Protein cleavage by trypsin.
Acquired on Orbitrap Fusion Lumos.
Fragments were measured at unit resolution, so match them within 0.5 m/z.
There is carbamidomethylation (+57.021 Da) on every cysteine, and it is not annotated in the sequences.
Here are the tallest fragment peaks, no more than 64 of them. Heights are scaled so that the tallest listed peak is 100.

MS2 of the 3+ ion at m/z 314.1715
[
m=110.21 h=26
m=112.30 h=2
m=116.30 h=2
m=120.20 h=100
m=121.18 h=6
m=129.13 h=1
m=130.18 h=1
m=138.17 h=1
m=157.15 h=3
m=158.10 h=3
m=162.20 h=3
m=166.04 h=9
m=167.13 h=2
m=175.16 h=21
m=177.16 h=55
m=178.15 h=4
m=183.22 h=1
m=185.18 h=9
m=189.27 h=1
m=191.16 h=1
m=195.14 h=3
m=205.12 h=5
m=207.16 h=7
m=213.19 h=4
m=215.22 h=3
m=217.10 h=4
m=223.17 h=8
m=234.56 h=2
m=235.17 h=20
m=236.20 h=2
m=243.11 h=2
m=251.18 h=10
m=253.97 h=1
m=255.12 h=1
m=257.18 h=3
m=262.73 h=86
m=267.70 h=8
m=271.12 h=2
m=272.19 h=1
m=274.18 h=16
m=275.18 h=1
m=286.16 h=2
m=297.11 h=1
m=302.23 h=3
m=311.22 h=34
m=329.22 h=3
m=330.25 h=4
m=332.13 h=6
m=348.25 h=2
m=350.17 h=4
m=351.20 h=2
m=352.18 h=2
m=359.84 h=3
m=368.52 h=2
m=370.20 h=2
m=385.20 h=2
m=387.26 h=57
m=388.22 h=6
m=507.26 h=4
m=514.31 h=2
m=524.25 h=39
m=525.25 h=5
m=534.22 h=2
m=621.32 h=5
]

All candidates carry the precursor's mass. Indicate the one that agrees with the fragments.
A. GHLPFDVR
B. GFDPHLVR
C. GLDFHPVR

B: GFDPHLVR.

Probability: 99%
Peak annotations: 120.20 is imm F | 262.73 is y4++ | 387.26 is y3 | 177.16 is a2 | 524.25 is y4 | 311.22 is y5++ | 110.21 is imm H | 175.16 is y1 | 274.18 is y2 | 388.22 is y3 iso1 | 525.25 is y4 iso1 | 205.12 is b2 | 621.32 is y5 | 158.10 is y1-NH3 | 257.18 is y2-NH3 | 157.15 is y1-H2O | 370.20 is y3-NH3